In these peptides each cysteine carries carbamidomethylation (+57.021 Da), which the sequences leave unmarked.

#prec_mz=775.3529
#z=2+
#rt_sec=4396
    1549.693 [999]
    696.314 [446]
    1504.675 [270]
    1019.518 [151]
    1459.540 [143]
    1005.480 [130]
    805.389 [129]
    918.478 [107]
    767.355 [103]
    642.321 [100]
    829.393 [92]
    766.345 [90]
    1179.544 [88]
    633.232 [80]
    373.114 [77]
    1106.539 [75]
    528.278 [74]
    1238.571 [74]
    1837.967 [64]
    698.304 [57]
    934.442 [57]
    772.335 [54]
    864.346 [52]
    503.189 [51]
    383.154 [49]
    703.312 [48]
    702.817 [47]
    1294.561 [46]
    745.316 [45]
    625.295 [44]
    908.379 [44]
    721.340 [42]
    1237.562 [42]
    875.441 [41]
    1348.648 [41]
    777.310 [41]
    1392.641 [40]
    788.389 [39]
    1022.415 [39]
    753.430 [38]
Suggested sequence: DQLAADMYNFFSK
Est. probability: 90%
Monoisotopic mass: 1548.6919 Da
Mass error: -0.4 ppm
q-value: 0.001
Neutral mass: 1548.691 Da
Residues whose order the peaks leave open: D1-M7, F10-K13
Fragment matches: 1549.693 [precursor], 805.389 [y6], 642.321 [y5], 766.345 [precursor-H2O²⁺], 528.278 [y4], 745.316 [b7], 625.295 [y5-NH3], 908.379 [b8], 1022.415 [b9]

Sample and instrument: The study characterises the proteome of rainbow trout coelomic fluid and looks for proteins that explain why salmonid eggs stay viable after ovulation. Coelomic fluid from three salmonid species was compared with ovarian fluid from non-salmonid fishes. Rainbow trout coelomic fluid was also fractionated by gel filtration and anion exchange, and the fractions that preserved egg viability were analysed. The digestion used trypsin. Recorded on timsTOF Pro.